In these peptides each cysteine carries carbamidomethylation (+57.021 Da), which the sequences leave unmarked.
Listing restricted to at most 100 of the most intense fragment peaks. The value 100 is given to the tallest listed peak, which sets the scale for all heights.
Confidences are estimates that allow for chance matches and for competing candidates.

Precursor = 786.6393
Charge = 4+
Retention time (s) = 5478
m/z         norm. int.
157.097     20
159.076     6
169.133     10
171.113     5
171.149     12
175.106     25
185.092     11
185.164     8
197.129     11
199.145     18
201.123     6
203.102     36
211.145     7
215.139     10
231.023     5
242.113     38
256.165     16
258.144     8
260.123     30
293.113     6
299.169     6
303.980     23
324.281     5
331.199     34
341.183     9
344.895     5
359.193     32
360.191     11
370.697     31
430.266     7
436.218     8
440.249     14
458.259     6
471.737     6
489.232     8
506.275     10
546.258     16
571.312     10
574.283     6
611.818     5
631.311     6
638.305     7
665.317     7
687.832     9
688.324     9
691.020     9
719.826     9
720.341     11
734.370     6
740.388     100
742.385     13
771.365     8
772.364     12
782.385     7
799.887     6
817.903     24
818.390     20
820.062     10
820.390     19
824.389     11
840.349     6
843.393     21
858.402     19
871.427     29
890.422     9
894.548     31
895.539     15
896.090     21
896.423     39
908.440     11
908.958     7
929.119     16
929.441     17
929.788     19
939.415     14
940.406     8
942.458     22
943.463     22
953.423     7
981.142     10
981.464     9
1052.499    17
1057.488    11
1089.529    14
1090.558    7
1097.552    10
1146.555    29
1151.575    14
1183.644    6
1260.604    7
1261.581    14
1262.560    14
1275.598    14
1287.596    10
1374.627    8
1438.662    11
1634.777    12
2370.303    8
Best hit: TTGVVLDSGDGVTHAVPVYEGFAMPHSIMR [firm]
Mods: none; Molecular formula: C138H215N37O43S2; Precursor error: +2.1 ppm; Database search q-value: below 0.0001; Measured neutral mass: 3142.528 Da
Ion assignments: int(GV) at 157.097; int(TG) at 159.076; int(VP-CO) at 169.133; int(AV) at 171.113; a2 at 175.106; b2-H2O at 185.092; int(VP) at 197.129; int(VT) at 201.123; b2 at 203.102; b3-H2O at 242.113; int(GVV) at 256.165; int(TGV) at 258.144; b3 at 260.123; int(YE) at 293.113; a4 at 331.199; b4-H2O at 341.183; b4 at 359.193; int(PVY) at 360.191; y6^2 at 370.697; a5 at 430.266; y7^2 at 436.218; b5-H2O at 440.249; b5 at 458.259; y8^2 at 471.737; int(PVYE) at 489.232; y4 at 506.275; int(PVYEG) at 546.258; y11^2 at 638.305; y12^2 at 719.826; y6 at 740.388; parent-NH3^4 at 782.385; y14^2 at 817.903; y23^3 at 820.062; y23^3+i at 820.390; y24^3 at 858.402; y7 at 871.427; y25^3 at 896.090; y25^3+i at 896.423; y26^3 at 929.119; y8 at 942.458; y8+i at 943.463; y28^3 at 981.142; y9 at 1089.529; y10 at 1146.555; y11 at 1275.598; y12 at 1438.662; y14 at 1634.777
Likely co-fragmented peptide: VVIGM[+15.9949]DVAASEFYR [z=2] - b2 at 199.145; b6 at 631.311; y6 at 772.364; y7 at 843.393; y9 at 1057.488; y12 at 1374.627

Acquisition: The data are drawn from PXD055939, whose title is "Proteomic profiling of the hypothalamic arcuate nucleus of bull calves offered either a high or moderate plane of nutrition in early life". Derived from Bos taurus. Recorded for this sample: material: hypothalamic arcuate nucleus. The peptides come from proteins digested with trypsin. Recorded with HCD fragmentation (instrument: Q Exactive HF).